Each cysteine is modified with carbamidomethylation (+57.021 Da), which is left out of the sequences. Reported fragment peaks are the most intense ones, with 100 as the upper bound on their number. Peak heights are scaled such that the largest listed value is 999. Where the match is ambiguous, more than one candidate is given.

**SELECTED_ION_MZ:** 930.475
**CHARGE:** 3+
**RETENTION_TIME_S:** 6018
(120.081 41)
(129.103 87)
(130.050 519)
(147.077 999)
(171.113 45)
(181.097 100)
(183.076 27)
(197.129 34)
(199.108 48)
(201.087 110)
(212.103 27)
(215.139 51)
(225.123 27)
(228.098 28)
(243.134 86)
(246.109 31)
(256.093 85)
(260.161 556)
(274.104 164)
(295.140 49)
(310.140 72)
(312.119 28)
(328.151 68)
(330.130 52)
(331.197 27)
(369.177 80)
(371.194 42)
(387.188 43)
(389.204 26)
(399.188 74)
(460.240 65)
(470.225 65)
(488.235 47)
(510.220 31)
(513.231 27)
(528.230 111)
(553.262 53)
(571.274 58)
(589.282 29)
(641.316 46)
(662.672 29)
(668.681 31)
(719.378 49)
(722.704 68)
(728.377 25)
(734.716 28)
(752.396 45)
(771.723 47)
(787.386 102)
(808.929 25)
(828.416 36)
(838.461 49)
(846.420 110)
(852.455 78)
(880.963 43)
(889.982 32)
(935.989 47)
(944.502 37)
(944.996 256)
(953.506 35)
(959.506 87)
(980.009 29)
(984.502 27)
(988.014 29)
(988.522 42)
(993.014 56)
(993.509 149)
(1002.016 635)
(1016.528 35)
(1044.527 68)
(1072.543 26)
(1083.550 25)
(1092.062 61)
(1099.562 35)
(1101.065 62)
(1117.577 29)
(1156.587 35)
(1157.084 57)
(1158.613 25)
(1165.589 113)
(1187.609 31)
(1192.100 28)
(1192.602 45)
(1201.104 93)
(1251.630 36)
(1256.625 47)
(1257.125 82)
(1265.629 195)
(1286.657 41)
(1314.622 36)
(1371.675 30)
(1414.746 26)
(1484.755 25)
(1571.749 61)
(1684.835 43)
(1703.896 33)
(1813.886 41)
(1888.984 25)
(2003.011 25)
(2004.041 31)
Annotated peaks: {"y1": 147.077, "y2": 260.161, "y3": 389.204, "y4": 460.240, "y7": 787.386, "b3": 274.104, "b4": 387.188, "b5": 488.235, "b6": 589.282, "b8": 846.420, "b9": 959.506, "b10": 1016.528, "b11": 1117.577, "b14++": 752.396, "b16": 1703.896, "b16++": 852.455, "b17++": 880.963, "b18": 1888.984, "b18++": 944.996, "b19": 2003.011, "b19++": 1002.016, "b21++": 1101.065, "b22++": 1165.589, "b23++": 1201.104, "b24++": 1265.629, "y1-NH3": 130.050, "y2-NH3": 243.134, "y3-H2O": 371.194, "y17-NH3": 1813.886, "b3-H2O": 256.093, "b4-H2O": 369.177, "b5-H2O": 470.225, "b6-H2O": 571.274, "b8-H2O": 828.416, "b11-H2O": 1099.562, "b18-H2O++": 935.989, "b19-H2O++": 993.014, "b19-NH3++": 993.509, "b21-H2O++": 1092.062, "b22-H2O++": 1156.587, "b22-NH3++": 1157.084, "b23-H2O++": 1192.100, "b23-NH3++": 1192.602, "b24-H2O++": 1256.625, "b24-NH3++": 1257.125, "a3": 246.109, "int LG": 171.113, "int PT-H2O": 181.097, "int EA-H2O": 183.076, "int TI-H2O": 197.129, "int PT": 199.108, "int EA": 201.087, "int NP": 212.103, "int TI": 215.139, "int PTE-H2O": 310.140, "int EAE-H2O": 312.119, "int PTE": 328.151, "int EAE": 330.130, "int TTK": 331.197, "int PTEA": 399.188, "int PTEAE": 528.230, "int PTEAEL": 641.316}
Putative peptide: DGTITTKELGTVMRSLGQNPTEAELQ
Estimated confidence: 0.99
Modified residues: none
Elemental formula: C116H197N33O44S
Bonds covered: 18 of 25
Species: Trichoplusia ni
Precursor neutral mass: 2788.403 Da

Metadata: The sample under study is from Trichoplusia ni. The sample: strain: High Five cells; material: purified recombinant human UBR4/KCMF1/CALM1 complex with copurified insect proteins; extract: HisTrap affinity and size-exclusion purification. Protease: Asp-N. MS/MS on Orbitrap Exploris 480, fragmentation by HCD.